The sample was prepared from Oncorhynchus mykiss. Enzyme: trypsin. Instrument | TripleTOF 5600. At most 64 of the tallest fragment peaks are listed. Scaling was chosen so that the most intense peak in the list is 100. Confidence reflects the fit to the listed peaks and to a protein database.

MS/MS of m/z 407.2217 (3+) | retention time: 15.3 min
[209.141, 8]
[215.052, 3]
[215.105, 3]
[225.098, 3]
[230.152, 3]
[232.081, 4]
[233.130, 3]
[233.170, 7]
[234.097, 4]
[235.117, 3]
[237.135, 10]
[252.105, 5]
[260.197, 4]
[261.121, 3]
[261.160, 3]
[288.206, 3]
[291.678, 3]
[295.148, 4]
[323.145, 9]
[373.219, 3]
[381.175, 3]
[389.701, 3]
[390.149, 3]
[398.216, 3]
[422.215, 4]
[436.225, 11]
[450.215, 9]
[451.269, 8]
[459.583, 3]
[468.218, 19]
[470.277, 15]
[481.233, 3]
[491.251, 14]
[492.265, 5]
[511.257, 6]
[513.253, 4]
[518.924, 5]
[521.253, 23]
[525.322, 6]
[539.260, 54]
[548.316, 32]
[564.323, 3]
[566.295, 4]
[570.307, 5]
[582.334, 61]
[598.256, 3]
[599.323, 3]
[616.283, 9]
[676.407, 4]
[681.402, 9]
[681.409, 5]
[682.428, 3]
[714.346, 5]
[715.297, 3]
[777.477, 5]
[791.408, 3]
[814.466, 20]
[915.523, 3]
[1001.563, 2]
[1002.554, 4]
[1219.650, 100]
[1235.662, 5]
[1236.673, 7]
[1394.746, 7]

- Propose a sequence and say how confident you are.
  HVSGSAVGGHAIK (prob. 0.99)

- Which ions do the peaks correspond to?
  209.14 [a_2] | 237.14 [b_2] | 260.20 [y_2] | 323.15 [internal GGHA] | 450.22 [b_5-H2O] | 451.27 [y_4-NH3] | 468.22 [b_5] | 492.27 [y_11++] | 521.25 [b_6-H2O] | 525.32 [y_5] | 539.26 [b_6] | 582.33 [y_6] | 681.40 [y_7] | 1219.65 [parent]

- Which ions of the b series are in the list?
  b2, b5 and b6.